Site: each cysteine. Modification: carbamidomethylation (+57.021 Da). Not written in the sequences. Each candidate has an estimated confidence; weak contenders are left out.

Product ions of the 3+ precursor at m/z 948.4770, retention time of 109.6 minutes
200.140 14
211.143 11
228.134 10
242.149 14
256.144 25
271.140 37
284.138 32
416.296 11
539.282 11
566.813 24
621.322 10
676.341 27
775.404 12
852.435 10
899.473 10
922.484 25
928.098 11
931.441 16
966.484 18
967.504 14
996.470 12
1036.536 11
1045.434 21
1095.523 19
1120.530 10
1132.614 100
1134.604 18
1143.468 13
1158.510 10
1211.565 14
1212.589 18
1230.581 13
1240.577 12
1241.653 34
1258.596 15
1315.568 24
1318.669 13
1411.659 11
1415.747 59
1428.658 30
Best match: GNVINM(ox)SSVHEMIPWPLFVHYAASK
Estimated confidence: 60%
Also possible: GNVINMSSVHEM(ox)IPWPLFVHYAASK - 30%
From protein: Glucose-1-dehydrogenase (BATR1942_20675, A0ABM5M4J9)
Assigned peaks, taking the likeliest candidate:
1132.614: y10
1415.747: y12
271.140: b3
284.138: PW internal
1428.658: b13
676.341: y6
922.484: y8
256.144: PW-CO internal
1315.568: b12
566.813: y10++
200.140: IN-CO internal
1318.669: y11
1230.581: y21++
775.404: y7
539.282: y5
1411.659: b13-NH3
211.143: IP internal
1120.530: b11-CH4SO
228.134: IN internal

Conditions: The analysed material came from Bacillus atrophaeus ATCC 9372. Conditions of this sample: strain: ATCC 9372; material: spores; extract: SDS-PAGE single band, trypsin digest. Peptides were generated by digestion with trypsin. Spectra from Q Exactive HF.